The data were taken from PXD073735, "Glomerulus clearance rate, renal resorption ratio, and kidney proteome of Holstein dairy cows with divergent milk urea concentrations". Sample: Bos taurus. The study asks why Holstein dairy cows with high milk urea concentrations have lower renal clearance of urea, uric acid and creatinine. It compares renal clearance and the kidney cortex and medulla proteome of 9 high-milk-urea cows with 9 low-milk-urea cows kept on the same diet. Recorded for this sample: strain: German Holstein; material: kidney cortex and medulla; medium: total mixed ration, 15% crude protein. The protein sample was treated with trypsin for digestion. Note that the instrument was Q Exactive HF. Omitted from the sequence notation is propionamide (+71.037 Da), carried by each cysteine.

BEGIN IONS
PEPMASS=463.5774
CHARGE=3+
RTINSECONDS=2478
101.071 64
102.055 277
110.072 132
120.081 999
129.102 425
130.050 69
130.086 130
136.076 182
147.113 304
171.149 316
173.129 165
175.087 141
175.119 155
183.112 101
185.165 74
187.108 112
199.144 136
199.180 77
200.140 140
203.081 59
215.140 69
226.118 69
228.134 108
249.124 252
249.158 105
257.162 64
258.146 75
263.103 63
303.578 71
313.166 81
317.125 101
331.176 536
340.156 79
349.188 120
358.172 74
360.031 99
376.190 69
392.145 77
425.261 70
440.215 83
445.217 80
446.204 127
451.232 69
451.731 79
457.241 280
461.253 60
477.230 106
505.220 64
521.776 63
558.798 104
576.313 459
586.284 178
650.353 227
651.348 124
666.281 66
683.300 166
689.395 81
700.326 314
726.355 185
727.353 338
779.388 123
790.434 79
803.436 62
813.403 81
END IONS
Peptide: KNDVENILNW[+15.9949]K, probability 0.90
Mods: oxidation on W10
Chemical formula: C61H97N17O20
Mass error: +0.6 ppm
Intensity explained: 39%
Bonds covered: 7 of 10
Protein match: Cytoplasmic aconitate hydratase (ACO1, Q0VCU1)
Taxon: Bos taurus
Peak identities: {"imm E": 102.055, "y1-H2O": 129.102, "y1-NH3": 130.086, "y1": 147.113, "b2-NH3": 226.118, "y2-H2O": 331.176, "y2": 349.188, "b3": 358.172, "b4-NH3": 440.215, "y3-H2O": 445.217, "y3-NH3": 446.204, "b4": 457.241, "y4": 576.313, "b5": 586.284, "b6-NH3": 683.300, "y5": 689.395, "b6": 700.326, "y6": 803.436, "b7": 813.403}